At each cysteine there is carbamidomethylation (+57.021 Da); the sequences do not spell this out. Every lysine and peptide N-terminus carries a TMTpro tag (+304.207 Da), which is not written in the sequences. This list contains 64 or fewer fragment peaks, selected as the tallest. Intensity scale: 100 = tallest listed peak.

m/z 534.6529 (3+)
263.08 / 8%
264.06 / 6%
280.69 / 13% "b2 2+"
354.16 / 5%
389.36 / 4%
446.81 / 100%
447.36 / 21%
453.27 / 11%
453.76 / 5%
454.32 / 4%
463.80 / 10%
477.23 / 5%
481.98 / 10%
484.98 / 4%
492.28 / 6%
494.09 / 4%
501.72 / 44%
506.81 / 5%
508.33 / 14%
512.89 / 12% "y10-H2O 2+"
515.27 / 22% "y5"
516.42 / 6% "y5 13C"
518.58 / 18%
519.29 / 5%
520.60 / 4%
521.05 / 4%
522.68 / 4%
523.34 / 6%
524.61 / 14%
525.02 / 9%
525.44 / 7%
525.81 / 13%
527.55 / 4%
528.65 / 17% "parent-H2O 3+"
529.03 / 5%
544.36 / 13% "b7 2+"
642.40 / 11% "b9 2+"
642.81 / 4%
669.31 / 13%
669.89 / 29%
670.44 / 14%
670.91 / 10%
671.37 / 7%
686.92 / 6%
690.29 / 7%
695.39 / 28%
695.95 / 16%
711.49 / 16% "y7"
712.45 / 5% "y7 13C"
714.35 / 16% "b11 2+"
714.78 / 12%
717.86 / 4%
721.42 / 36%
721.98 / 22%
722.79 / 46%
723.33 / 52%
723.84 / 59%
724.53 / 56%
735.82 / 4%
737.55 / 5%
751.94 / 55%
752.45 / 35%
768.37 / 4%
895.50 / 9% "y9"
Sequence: VRFPSPVPVGSR
Est. probability: 0.90
Matched intensity: 14%; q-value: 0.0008

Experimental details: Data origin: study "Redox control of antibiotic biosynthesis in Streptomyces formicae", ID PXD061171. The biological material was derived from Streptomyces formicae. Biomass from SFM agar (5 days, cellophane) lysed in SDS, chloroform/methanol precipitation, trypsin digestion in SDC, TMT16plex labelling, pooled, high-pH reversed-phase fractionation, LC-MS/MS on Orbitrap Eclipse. Recorded for this sample: material: whole-cell biomass; medium: SFM agar; time: 5 days growth. Cleaved with trypsin. Acquisition: CID on Orbitrap Eclipse. Fragment masses are of low resolution, good to about 0.5 m/z.